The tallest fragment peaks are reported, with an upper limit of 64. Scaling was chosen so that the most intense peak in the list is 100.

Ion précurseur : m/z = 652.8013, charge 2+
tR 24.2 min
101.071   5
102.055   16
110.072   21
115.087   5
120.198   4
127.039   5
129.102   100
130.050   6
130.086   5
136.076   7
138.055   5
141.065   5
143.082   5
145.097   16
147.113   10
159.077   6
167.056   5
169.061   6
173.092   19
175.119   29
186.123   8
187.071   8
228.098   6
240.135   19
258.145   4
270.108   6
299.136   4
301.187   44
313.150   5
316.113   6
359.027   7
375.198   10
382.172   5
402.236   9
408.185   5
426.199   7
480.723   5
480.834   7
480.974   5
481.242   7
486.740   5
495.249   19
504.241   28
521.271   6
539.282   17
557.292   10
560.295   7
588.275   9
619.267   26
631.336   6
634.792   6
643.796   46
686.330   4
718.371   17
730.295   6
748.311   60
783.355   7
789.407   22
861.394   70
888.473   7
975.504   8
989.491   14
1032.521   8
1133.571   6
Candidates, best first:
  EGEKLEDEAER: 99%
PTMs: none
Formula: C52H85N15O24
Monoisotopic mass: 1303.5892 Da
Error: -0.9 ppm
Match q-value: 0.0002
Species: Drosophila melanogaster
Residues the ladder does not order: A9-E10
Fragment matches: 102.06 -> a1, 159.08 -> a2, 169.06 -> b2-H2O, 175.12 -> y1, 187.07 -> b2, 240.14 -> internal-EK-H2O, 258.15 -> internal-EK, 316.11 -> b3, 375.20 -> y3, 426.20 -> b4-H2O, 495.25 -> y8++, 504.24 -> y4, 539.28 -> b5-H2O, 557.29 -> b5, 588.28 -> y10++, 619.27 -> y5, 643.80 -> p-H2O++, 686.33 -> b6, 730.30 -> y6-H2O, 748.31 -> y6, 783.36 -> b7-H2O, 861.39 -> y7, 989.49 -> y8

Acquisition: Taxon: Drosophila melanogaster. The protein sample was treated with trypsin for digestion. The mass spectrometer used was Q Exactive, with HCD as the fragmentation method.